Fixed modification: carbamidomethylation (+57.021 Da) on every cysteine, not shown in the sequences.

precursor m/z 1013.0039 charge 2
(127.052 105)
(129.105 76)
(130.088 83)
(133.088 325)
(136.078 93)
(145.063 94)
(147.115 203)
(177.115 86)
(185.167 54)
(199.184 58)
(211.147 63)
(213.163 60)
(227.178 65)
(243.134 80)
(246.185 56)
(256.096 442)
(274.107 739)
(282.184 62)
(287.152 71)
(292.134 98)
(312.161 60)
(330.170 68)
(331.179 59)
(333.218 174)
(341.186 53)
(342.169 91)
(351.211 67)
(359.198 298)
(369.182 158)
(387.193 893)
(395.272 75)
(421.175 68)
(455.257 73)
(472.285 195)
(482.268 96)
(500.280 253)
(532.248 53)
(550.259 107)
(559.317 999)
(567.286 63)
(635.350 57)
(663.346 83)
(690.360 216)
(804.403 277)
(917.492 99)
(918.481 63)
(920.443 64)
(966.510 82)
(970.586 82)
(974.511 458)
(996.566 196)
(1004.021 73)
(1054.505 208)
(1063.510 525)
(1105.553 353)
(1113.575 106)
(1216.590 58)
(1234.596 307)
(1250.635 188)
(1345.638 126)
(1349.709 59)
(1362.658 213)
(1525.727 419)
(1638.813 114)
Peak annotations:
147.115 y1
246.185 y2
333.218 y3
559.317 y5
690.360 y6
804.403 y7
917.492 y8
974.511 y9
1105.553 y10
1234.596 y11
1362.658 y12
1525.727 y13
1638.813 y14
145.063 b2
274.107 b3
387.193 b4
500.280 b5
663.346 b6
920.443 b8
129.105 y1-H2O
130.088 y1-NH3
1216.590 y11-H2O
1345.638 y12-NH3
127.052 b2-H2O
256.096 b3-H2O
369.182 b4-H2O
482.268 b5-H2O
359.198 a4
472.285 a5
635.350 a6
199.184 int II-CO
227.178 int II
292.134 int YQ
312.161 int SEI-H2O
330.170 int SEI
421.175 int YQE
136.078 imm Y
Top hit: GSEIIYQEMGLNMPESVK
Conf.: 99%
Runners-up: n/a
Modified residues: none
Molecular formula: C87H141N21O30S2
Calculated monoisotopic mass: 2023.9595 Da
Share of listed intensity explained: 73%
Protein match: ABC transporter substrate-binding protein (BTBSAS_10010, A0A1D2KS97)
Organism: Brochothrix thermosphacta
Order not fixed by the main ion series: G1-S2, P14-E15

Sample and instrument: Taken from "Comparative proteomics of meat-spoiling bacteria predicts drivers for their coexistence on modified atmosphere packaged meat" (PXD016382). Sample details: material: bacterial cells; medium: meat simulation medium; time: exponential growth phase. Digestion protease: trypsin. Setup: Q Exactive HF-X, HCD.